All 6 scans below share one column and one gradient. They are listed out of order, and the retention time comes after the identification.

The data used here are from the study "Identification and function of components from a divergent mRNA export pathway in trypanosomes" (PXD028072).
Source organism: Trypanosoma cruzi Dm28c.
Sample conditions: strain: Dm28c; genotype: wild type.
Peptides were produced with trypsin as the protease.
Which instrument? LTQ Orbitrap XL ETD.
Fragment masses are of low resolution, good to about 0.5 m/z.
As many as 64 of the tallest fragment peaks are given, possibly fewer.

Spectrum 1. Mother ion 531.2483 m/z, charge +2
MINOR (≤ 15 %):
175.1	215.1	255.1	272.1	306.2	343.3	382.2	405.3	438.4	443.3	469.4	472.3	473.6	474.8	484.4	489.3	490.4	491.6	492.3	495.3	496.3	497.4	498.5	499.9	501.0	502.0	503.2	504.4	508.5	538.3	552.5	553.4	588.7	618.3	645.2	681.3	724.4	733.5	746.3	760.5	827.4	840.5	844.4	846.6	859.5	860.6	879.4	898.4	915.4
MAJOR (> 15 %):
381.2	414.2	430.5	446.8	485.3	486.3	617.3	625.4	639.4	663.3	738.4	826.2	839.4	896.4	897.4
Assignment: [Formyl]-HGTVEEYAK
Match confidence: 0.90
Could also be: none
Peak labels: 381.2 [y3], 382.2 [y3 isotope], 405.3 [b4-H2O], 639.4 [y5], 663.3 [b6-H2O], 681.3 [b6], 738.4 [y6], 826.2 [b7-H2O], 827.4 [b7-H2O isotope], 839.4 [y7], 840.5 [y7 isotope], 844.4 [b7], 879.4 [y8-NH3], 896.4 [y8], 897.4 [b8-H2O], 898.4 [b8-H2O isotope], 915.4 [b8]
tR = 30.1 min

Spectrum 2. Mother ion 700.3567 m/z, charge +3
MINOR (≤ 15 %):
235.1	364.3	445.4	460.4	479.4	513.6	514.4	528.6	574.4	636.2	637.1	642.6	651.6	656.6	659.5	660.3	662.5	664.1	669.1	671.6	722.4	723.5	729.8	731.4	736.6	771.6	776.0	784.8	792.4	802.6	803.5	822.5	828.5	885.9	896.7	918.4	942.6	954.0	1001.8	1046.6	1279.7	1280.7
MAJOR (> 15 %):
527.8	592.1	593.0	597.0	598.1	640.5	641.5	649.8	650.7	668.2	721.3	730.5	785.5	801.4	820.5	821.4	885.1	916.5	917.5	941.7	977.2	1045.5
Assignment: PPLHEFVPHEDAAQAELAK
Match confidence: 0.99
Could also be: none
Peak labels: 445.4 [b4], 460.4 [y4], 527.8 [b9++], 574.4 [b5], 640.5 [y12++], 649.8 [b11++], 659.5 [y6], 660.3 [y6 isotope], 668.2 [y18+++], 721.3 [b6], 722.4 [b6 isotope], 730.5 [y7], 731.4 [y7 isotope], 776.0 [b14-H2O++], 784.8 [b14++], 792.4 [a7], 801.4 [y8], 802.6 [y8 isotope], 820.5 [b15++ or b7], 885.1 [b16++], 896.7 [y16++], 916.5 [y9], 941.7 [b17++], 977.2 [b18++], 1001.8 [y18++], 1045.5 [y10], 1046.6 [y10 isotope], 1279.7 [y12]
tR = 42.2 min

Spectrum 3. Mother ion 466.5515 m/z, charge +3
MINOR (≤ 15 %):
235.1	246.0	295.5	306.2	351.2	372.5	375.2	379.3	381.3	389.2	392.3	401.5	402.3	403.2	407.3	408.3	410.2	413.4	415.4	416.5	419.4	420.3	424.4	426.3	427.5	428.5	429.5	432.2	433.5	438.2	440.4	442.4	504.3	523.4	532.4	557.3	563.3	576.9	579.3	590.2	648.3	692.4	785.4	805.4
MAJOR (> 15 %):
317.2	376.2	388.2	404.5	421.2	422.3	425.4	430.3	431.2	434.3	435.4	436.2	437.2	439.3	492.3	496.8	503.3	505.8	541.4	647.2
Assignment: PHSGISGDGSDAAAR
Match confidence: 0.99
Could also be: none
Peak labels: 235.1 [b2], 317.2 [y3], 351.2 [a4], 376.2 [b8++], 379.3 [b4], 388.2 [y4], 389.2 [y4 isotope], 410.2 [y9++], 439.3 [b10-H2O++], 492.3 [b5], 496.8 [b11-H2O++], 503.3 [y5], 504.3 [y5 isotope], 505.8 [b11++], 532.4 [b12-H2O++], 541.4 [b12++], 576.9 [b13++], 579.3 [b6], 590.2 [y6]
tR = 22.7 min

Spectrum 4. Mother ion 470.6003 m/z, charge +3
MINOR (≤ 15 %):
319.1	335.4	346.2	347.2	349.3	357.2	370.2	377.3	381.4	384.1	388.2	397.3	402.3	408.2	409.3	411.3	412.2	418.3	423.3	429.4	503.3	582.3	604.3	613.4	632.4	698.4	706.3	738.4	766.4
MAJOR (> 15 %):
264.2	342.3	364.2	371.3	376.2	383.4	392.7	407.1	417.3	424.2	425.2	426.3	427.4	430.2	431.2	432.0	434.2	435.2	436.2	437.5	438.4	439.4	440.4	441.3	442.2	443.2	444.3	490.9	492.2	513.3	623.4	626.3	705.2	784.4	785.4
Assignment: RSSVPVGTLHGATK
Match confidence: 0.99
Could also be: none
Peak labels: 319.1 [y3], 342.3 [b7++], 364.2 [y7++], 376.2 [y4], 392.7 [y8++ or b8++], 412.2 [b4-H2O], 430.2 [b4], 431.2 [b4 isotope], 490.9 [y10++], 513.3 [y5], 626.3 [y6 or b6], 632.4 [b13++], 766.4 [b8-H2O or y8-H2O], 784.4 [y8 or b8]
tR = 26.8 min

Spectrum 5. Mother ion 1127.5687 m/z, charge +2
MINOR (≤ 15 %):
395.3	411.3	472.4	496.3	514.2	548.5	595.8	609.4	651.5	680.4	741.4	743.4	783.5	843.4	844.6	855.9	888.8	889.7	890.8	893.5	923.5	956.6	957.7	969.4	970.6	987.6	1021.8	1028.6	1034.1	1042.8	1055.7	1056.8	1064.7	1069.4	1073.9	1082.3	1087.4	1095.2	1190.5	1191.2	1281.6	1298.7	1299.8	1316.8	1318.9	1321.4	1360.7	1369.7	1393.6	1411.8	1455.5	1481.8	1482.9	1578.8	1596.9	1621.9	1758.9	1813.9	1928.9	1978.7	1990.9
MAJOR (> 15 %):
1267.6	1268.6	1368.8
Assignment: VILDGC[Carbamidomethyl]S[Formyl]LTPDVLYALGYEK
Match confidence: 0.90
Could also be: none
Peak labels: 496.3 [y4], 609.4 [y5], 680.4 [y6], 741.4 [y13++], 843.4 [y7], 844.6 [y7 isotope], 956.6 [y8], 957.7 [y8 isotope], 969.4 [b9-H2O], 987.6 [b9], 1055.7 [y9], 1056.8 [y9 isotope], 1267.6 [y11], 1268.6 [y11 isotope], 1298.7 [b12], 1368.8 [y12], 1369.7 [y12 isotope], 1411.8 [b13], 1481.8 [y13], 1482.9 [y13 isotope], 1578.8 [y14-H2O], 1596.9 [y14], 1758.9 [b16], 1813.9 [y16], 1928.9 [y17]
tR = 73.6 min

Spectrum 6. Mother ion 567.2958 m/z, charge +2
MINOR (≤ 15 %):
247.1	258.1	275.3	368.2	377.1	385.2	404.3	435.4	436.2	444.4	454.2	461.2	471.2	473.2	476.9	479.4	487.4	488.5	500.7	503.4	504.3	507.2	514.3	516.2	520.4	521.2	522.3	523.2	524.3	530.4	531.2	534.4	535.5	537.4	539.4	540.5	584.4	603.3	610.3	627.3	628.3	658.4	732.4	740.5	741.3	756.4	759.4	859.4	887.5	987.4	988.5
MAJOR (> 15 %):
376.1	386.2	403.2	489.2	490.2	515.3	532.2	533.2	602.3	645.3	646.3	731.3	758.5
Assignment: [Formyl]-FAELLEQQK
Match confidence: 0.90
Could also be: none
Peak labels: 247.1 [b2], 275.3 [y2], 376.1 [b3], 377.1 [b3 isotope], 385.2 [y3-H2O], 386.2 [y3-NH3], 403.2 [y3], 404.3 [y3 isotope], 461.2 [a4], 471.2 [b4-H2O], 489.2 [b4], 490.2 [b4 isotope], 514.3 [y4-H2O], 515.3 [y4-NH3], 516.2 [y4-NH3 isotope], 532.2 [y4], 533.2 [y4 isotope], 602.3 [b5], 603.3 [b5 isotope], 627.3 [y5-H2O], 628.3 [y5-NH3], 645.3 [y5], 646.3 [y5 isotope], 731.3 [b6], 732.4 [b6 isotope], 740.5 [y6-H2O], 741.3 [y6-NH3], 758.5 [y6], 759.4 [y6 isotope], 859.4 [b7], 887.5 [y7], 987.4 [b8], 988.5 [b8 isotope]
tR = 69.5 min